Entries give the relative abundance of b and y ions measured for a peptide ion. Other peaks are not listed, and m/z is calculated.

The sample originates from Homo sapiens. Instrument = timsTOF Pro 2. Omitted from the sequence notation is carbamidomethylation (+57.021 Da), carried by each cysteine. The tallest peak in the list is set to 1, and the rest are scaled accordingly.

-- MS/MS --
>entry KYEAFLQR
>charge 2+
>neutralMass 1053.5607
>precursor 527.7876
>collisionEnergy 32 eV
#m/z, intensité, attribution
926.473, 1.000, y7
763.410, 0.886, y6
421.208, 0.267, b3
563.330, 0.238, y4
634.367, 0.233, y5
416.262, 0.209, y3
492.245, 0.165, b4
292.166, 0.153, b2
880.456, 0.109, b7
752.398, 0.104, b6
639.314, 0.068, b5

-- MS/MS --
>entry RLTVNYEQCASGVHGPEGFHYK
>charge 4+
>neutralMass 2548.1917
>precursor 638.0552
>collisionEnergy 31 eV
#m/z, intensité, attribution
584.352, 1.000, b5
502.762, 0.781, b8^2
773.349, 0.615, y14^2
371.240, 0.522, b3
693.333, 0.449, y13^2
582.777, 0.421, b9^2
747.415, 0.344, b6
837.378, 0.340, y15^2
657.815, 0.336, y12^2
536.254, 0.316, y9^2
310.176, 0.300, y2
470.309, 0.300, b4
934.442, 0.300, y8
447.235, 0.283, y3
438.732, 0.239, b7^2
651.325, 0.194, y5
901.899, 0.186, y16^2
1071.501, 0.182, y9
877.420, 0.162, y7
1164.547, 0.125, b9
1004.516, 0.121, b8
876.457, 0.097, b7
983.431, 0.089, y17^2
1227.591, 0.036, y11

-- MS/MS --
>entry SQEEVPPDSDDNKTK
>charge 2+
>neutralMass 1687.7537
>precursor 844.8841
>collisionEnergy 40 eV
#m/z, intensité, attribution
474.183, 1.000, b4
922.411, 0.976, y8
1116.517, 0.683, y10
573.251, 0.585, b5
1019.464, 0.524, y9
720.352, 0.390, y6

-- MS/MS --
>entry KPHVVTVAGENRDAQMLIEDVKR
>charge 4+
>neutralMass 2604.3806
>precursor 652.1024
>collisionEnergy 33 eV
#m/z, intensité, attribution
331.703, 1.000, b6^2
801.921, 0.994, b15^2
737.892, 0.754, b14^2
1102.560, 0.614, b20^2
922.968, 0.573, y16^2
1018.568, 0.567, b10
1072.560, 0.532, y19^2
980.525, 0.521, b18^2
646.352, 0.474, y5
517.309, 0.468, y4
759.436, 0.468, y6
462.282, 0.433, b4
402.282, 0.363, y3
867.441, 0.351, b16^2
923.983, 0.345, b17^2
363.214, 0.275, b3
832.504, 0.269, b8
887.449, 0.263, y15^2
561.351, 0.257, b5
872.520, 0.246, y7